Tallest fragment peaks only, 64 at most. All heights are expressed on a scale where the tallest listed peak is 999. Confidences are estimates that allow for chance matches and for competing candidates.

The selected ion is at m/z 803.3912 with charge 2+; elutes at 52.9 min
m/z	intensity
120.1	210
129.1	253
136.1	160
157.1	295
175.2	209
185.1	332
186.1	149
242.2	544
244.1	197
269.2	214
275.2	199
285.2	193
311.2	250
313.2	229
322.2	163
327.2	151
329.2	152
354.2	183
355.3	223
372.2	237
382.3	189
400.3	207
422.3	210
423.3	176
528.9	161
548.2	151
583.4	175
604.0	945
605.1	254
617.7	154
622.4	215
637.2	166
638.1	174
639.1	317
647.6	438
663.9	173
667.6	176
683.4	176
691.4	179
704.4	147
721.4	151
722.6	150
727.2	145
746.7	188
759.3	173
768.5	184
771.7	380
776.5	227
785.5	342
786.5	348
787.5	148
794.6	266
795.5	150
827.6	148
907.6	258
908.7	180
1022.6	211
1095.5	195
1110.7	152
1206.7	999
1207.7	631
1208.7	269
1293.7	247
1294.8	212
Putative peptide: LAGASPSN[Deamidated]GEVAEFAGK (95%)
Mods: deamidation on N8 | Elemental formula: C69H108N18O26 | Cleavages seen: 10 of 16 | From protein: Calmodulin (TGME49_311260, A0A125YRC5) | Measured neutral mass: 1604.768 Da
Explained peaks: y12 at 1206.7, y12²⁺ at 604.0, y12+i at 1207.7, b3 at 242.2, y13²⁺ at 647.6, b2 at 185.1, a2 at 157.1, precursor-H2O²⁺ at 794.6, y9 at 907.6, y1-H2O at 129.1, y13 at 1293.7, a5 at 372.2, b4 at 313.2, y6 at 622.4, y13+i at 1294.8, y10 at 1022.6, imm F at 120.1, y4 at 422.3, b5 at 400.3, y3 at 275.2, a4 at 285.2, b5-H2O at 382.3, y9+i at 908.7, y7 at 721.4, y7-NH3 at 704.4

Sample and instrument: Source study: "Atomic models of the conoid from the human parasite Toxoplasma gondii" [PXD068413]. Taxonomy: Toxoplasma gondii. The protein sample was treated with trypsin for digestion. Spectra were acquired on Orbitrap Eclipse. The fragment scans are low resolution (about ±0.5 m/z).